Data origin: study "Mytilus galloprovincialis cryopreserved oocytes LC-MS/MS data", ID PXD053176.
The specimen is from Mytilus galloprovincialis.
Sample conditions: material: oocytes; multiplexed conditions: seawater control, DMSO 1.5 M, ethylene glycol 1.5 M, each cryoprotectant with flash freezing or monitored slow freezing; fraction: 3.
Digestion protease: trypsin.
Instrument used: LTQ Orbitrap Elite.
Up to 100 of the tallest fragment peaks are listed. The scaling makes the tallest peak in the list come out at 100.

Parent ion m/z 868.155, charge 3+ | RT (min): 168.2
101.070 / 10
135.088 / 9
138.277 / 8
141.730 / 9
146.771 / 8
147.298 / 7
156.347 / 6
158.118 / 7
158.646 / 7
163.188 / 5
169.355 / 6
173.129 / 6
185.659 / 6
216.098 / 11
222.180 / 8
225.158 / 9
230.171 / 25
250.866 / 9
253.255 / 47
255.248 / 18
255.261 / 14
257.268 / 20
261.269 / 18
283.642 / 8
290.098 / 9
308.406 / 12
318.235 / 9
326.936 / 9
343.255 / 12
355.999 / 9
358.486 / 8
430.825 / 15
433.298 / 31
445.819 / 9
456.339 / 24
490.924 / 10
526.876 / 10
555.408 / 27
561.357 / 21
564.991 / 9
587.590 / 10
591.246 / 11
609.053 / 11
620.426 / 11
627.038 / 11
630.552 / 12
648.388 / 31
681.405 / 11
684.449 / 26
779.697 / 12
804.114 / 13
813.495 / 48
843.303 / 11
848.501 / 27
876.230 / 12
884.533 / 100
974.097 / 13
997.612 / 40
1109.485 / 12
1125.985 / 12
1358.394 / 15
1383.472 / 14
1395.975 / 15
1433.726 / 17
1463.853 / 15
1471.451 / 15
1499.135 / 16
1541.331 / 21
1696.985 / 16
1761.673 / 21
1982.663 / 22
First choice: (+229.16)-LLVEEAINEDNSVVSLSQGK(+229.16) (probable)
PTMs: a TMT 6/10/11-plex tag on the N-terminus and a TMT 6/10/11-plex tag on K20 | Elemental formula: C107[13C]8H194N26[15N]2O39 | Matched intensity: 37% | Cleavages seen: 11 of 19 | From protein: Uncharacterized protein (MGAL_10B022156, A0A8B6FD77) | Position in protein: 23-42 | Precursor neutral mass: 2601.443 Da
Peak assignments:
101.07  Q immonium
230.17  whole tag
343.26  b1
433.30  y2
456.34  b2
555.41  b3
561.36  y3
648.39  y4
684.45  b4
813.50  b5
848.50  y6
884.53  b6
997.61  b7